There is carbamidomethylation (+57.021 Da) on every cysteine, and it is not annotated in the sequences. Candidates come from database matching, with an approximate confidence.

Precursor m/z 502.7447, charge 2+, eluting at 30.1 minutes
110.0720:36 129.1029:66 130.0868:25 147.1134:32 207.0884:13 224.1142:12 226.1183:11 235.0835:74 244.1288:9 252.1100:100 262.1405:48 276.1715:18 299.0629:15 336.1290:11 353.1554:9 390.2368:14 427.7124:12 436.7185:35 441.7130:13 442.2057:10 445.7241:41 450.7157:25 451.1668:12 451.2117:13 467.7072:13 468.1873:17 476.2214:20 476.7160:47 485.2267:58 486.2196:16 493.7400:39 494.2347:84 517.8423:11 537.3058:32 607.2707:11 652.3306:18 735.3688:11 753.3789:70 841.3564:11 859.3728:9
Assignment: NHTDFKDK - 99%
Chemical formula: C43H65N13O15; Theoretical neutral mass: 1003.4723 Da; Error: +2.5 ppm; Share of listed intensity explained: 72%; Bonds covered: 7 of 7; From protein: Histone-arginine methyltransferase CARM1 (CARM1, Q86X55); Order taken from the database: none
Interpreted peaks: {"252.11": "b2+", "494.23": "parent-NH3++", "235.08": "b2-NH3+", "753.38": "y6+", "129.10": "y1-H2O+", "262.14": "y2+", "445.72": "y7++", "493.74": "parent-H2O++", "110.07": "imm. H", "436.72": "y7-H2O++", "537.31": "y4+", "147.11": "y1+", "130.09": "y1-NH3+", "276.17": "int FK", "652.33": "y5+", "468.19": "b4+", "390.24": "y3+", "224.11": "a2+", "336.13": "b3-NH3+", "735.37": "y6-H2O+", "841.36": "b7-NH3+", "353.16": "b3+", "244.13": "y2-H2O+"}

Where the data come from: The sample was taken from Homo sapiens. The fragments were produced by HCD.